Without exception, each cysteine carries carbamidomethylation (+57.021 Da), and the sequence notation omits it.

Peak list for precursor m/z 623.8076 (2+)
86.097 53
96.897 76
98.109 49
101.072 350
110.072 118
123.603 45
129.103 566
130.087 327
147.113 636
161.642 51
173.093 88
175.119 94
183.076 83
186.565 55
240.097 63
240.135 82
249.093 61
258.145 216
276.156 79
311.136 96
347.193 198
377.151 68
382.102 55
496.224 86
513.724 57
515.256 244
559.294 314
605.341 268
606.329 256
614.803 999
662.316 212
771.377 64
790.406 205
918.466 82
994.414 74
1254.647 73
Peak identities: y1 (147.113), y2 (276.156), y3 (347.193), y5 (662.316), y6 (790.406), y7 (918.466), y9(2+) (559.294), b6 (771.377), y1-H2O (129.103), y1-NH3 (130.087), y2-H2O (258.145), y8-NH3(2+) (515.256), b2-H2O (183.076), b3-H2O (311.136), a2 (173.093), precursor-H2O(2+) (614.803), imm. Q (101.072)
Call: EAQQKWEAEK
ID confidence: 99%
Lower-ranked matches: none close
Modifications: none
Elemental formula: C54H83N15O19
Calculated monoisotopic mass: 1245.5990 Da
Precursor error: +1.3 ppm
Explained intensity: 74%
Cleavages seen: 8 of 9
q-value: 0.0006
Species: Mus musculus

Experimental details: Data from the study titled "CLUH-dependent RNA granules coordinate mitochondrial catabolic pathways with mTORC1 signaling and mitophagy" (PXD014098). Sample organism: Mus musculus. Sample details: material: primary hepatocytes; genotype: liver-specific Cluh knockout. Peptides were generated by digestion with trypsin. Acquisition: HCD on Q Exactive.